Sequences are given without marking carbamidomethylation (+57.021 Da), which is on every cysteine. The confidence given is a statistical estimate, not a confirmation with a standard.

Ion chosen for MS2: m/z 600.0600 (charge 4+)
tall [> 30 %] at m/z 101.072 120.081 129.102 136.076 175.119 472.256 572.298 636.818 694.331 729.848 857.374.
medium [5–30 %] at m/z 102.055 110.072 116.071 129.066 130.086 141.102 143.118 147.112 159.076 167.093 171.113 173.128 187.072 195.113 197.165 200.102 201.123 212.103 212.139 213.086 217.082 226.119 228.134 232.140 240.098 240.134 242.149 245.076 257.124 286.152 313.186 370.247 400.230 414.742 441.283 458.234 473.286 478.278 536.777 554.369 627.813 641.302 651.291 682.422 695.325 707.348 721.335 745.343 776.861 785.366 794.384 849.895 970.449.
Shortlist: {"KIQALQQQ(deam)ADEAEDRAQGLQR": "55%", "KIQALQQ(deam)QADEAEDRAQGLQR": "25%", "KIQALQQQADEAEDRAQGLQR with an M+1 precursor": "15%"}
Protein: Tropomyosin alpha-4 chain (TPM4, P67936)
Residues: 13-33
Precursor neutral mass: 2396.211 Da
Ion assignments (best match): Imm-Q (101.072), Imm-E (102.055), int GL-CO (143.118), int AD-CO (159.076), int GL (171.113), y1 (175.119), int AD (187.072), int QA (200.102), b4-H2O(2+) (212.139), int DE-CO (217.082), int IQ (242.149), int DE (245.076), int QQ (257.124), y2-NH3 (286.152), int IQA (313.186), b3 (370.247), y7(2+) (414.742), b4 (441.283), y8(2+) (472.256), y4 (473.286), y9(2+) (536.777), b5 (554.369), y10(2+) (572.298), b11(2+) (627.813), y11(2+) (636.818), b6 (682.422), y12(2+) (694.331), y13-NH3(2+) (721.335), y13(2+) (729.848), b14-NH3(2+) (776.861), b14(2+) (785.366), y14(2+) (794.384), y15-NH3(2+) (849.895), y17-NH3(2+) (970.449)

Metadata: The sample derives from Homo sapiens. Conditions of this sample: strain: HUVEC (primary human umbilical vein endothelial cells); material: endothelial cells; treatment: interleukin 1-beta; extract: nuclear protein fraction; method: label-free DDA, Q Exactive. The proteins underwent trypsin digestion. The data were collected using HCD fragmentation.